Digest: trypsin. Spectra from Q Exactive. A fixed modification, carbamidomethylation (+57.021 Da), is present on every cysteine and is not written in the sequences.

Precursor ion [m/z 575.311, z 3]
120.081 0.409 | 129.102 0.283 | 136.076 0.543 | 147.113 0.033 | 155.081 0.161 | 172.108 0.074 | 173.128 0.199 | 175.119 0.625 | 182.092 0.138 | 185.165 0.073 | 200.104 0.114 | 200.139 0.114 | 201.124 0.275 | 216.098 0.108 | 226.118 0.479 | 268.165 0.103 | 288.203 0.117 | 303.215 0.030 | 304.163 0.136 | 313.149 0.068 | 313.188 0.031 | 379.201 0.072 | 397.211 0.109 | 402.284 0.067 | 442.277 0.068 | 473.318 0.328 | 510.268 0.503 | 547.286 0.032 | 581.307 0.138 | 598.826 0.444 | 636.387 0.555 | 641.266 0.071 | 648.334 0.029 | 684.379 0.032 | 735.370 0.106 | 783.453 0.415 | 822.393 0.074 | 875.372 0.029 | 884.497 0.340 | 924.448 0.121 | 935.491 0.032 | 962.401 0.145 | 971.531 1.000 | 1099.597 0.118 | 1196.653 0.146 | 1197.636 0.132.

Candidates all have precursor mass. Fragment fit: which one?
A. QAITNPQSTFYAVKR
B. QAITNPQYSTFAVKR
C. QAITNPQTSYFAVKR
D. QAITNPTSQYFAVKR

A = QAITNPQSTFYAVKR. The matched b and y ions number 13 for A, 10 for B, 11 for C and 10 for D.

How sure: 99%
Annotated peaks: F immonium = 120.081 | Y immonium = 136.076 | a2 = 172.108 | y1 = 175.119 | b2-18 = 182.092 | b2 = 200.104 | internal-TN = 216.098 | internal-PQ = 226.118 | y2 = 303.215 | internal-TNP = 313.149 | b3 = 313.188 | b4-17 = 397.211 | y3 = 402.284 | y4 = 473.318 | b5-18 = 510.268 | y10^2 = 598.826 | y5 = 636.387 | b7-18 = 735.370 | y6 = 783.453 | y7 = 884.497 | b9-17 = 924.448 | y8 = 971.531 | y9 = 1099.597 | y10 = 1196.653